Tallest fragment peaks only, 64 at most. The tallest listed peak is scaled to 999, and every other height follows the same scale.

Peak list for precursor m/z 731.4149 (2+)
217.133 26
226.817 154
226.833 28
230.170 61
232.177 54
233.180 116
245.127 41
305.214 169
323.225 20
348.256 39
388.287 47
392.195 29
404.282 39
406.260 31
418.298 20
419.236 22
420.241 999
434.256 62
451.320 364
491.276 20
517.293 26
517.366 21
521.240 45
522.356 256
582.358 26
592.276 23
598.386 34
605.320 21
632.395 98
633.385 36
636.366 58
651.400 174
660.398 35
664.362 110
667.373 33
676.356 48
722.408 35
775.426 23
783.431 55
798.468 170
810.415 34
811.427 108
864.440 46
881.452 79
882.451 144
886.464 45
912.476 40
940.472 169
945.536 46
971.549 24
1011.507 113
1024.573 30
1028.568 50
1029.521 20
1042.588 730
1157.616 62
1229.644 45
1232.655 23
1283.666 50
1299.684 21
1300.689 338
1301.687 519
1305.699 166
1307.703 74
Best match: (+304.21)-DPFFEAK(+304.21)
Assignment confidence: near certain, 99%
PTMs: a TMTpro tag on the N-terminus and a TMTpro tag on K7; Mass error: -0.6 ppm; Bond coverage: 6 of 6; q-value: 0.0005; Measured neutral mass: 1460.815 Da; Order not shown by the fragments: none
Peak labels: internal PF-CO at 217.133, internal PF at 245.127, intact tag at 305.214, internal PFF at 392.195, b1+ at 420.241, y1+ at 451.320, b2+ at 517.293, internal PFFE at 521.240, y2+ at 522.356, internal PFFEA at 592.276, y3-H2O+ at 633.385, a3+ at 636.366, y3+ at 651.400, b3+ at 664.362, parent-H2O++ at 722.408, a4+ at 783.431, y4+ at 798.468, b4+ at 811.427, a5+ at 912.476, b5+ at 940.472, y5+ at 945.536, b6+ at 1011.507, y6-H2O+ at 1024.573, y6+ at 1042.588

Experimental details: The proteins were cleaved with trypsin. Measurements were performed with Orbitrap Fusion Lumos as the instrument.